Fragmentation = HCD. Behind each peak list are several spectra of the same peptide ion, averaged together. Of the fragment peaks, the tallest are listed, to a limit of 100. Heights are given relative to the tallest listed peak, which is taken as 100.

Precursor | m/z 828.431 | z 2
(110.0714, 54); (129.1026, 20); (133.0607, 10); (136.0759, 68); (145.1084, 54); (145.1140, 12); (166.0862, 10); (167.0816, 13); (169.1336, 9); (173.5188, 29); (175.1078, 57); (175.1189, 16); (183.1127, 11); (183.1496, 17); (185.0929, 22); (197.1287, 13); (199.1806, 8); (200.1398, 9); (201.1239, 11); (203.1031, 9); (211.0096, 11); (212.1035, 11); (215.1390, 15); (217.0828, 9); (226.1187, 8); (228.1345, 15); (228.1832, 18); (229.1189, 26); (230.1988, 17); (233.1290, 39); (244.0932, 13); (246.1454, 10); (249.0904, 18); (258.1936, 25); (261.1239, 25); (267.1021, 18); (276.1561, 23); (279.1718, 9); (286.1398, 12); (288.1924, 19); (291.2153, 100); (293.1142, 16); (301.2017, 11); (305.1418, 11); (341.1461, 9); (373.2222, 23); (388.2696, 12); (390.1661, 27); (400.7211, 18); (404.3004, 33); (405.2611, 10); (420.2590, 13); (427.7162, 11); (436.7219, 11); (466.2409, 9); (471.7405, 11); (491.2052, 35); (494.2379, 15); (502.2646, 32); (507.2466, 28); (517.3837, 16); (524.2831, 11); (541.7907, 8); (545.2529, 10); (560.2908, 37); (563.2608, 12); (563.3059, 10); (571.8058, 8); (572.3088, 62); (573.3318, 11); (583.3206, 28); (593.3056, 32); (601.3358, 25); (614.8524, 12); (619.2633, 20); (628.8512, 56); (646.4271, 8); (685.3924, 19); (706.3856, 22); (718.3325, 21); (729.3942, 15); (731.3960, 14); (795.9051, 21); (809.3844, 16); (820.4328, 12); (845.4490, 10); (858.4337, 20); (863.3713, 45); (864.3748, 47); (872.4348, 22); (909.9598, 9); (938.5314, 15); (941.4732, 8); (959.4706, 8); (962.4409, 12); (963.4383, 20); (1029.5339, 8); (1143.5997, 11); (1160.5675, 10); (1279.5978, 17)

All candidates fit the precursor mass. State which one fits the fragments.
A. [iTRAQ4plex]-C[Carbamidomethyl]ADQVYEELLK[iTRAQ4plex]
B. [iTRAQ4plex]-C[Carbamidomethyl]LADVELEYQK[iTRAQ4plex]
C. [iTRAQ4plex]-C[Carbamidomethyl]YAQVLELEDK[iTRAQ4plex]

Answer A: [iTRAQ4plex]-C[Carbamidomethyl]ADQVYEELLK[iTRAQ4plex]. Matched ions (b and y): 9 for A, 2 for B and 2 for C.

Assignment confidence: 0.99
Identified fragments: {"291.2153": "y1", "404.3004": "y2", "517.3837": "y3", "646.4271": "y4", "938.5314": "y6", "305.1418": "b1", "491.2052": "b3", "619.2633": "b4", "718.3325": "b5", "864.3748": "b6-NH3", "136.0759": "Imm-Y", "145.1084": "cleaved tag"}